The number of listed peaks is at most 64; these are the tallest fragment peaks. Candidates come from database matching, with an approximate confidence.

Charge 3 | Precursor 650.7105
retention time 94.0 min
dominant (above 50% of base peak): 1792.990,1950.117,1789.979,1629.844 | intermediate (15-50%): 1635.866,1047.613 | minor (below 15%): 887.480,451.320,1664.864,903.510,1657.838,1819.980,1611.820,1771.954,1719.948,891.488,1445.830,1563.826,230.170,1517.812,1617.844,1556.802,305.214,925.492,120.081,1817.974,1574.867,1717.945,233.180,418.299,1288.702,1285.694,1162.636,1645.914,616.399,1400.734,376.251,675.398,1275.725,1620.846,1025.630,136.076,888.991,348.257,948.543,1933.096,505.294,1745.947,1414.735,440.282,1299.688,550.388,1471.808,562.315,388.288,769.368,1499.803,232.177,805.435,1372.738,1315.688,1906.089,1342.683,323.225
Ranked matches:
1. [TMTpro]-AEGILDVFQTVK[TMTpro], carrying a sodium ion in place of a proton (+21.982 Da) at an undetermined site, probability 40%
Measured neutral mass: 1949.110 Da
Fragment ions:
  120.081 immonium F
  305.214 intact tag
  348.257 a1+
  376.251 b1+
  451.320 y1+
  505.294 b2+
  550.388 y2+
  562.315 b3+
  675.398 b4+
  925.492 b6+
  1025.630 y6+
  1162.636 y7+
  1275.725 y8+
  1299.688 b9+
  1372.738 a10+
  1400.734 b10+
  1445.830 y10+
  1471.808 a11+
  1499.803 b11+
  1574.867 y11+
  1950.117 p+

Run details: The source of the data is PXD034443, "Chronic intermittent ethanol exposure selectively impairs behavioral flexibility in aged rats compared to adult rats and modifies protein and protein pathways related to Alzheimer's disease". Origin (species): Rattus norvegicus. Conditions of this sample: material: hippocampus; time: aged (70 weeks old at start); tmt mix: ethanol gavage and water gavage rats; fraction: 11. The protein sample was treated with trypsin for digestion. Run on Q Exactive HF.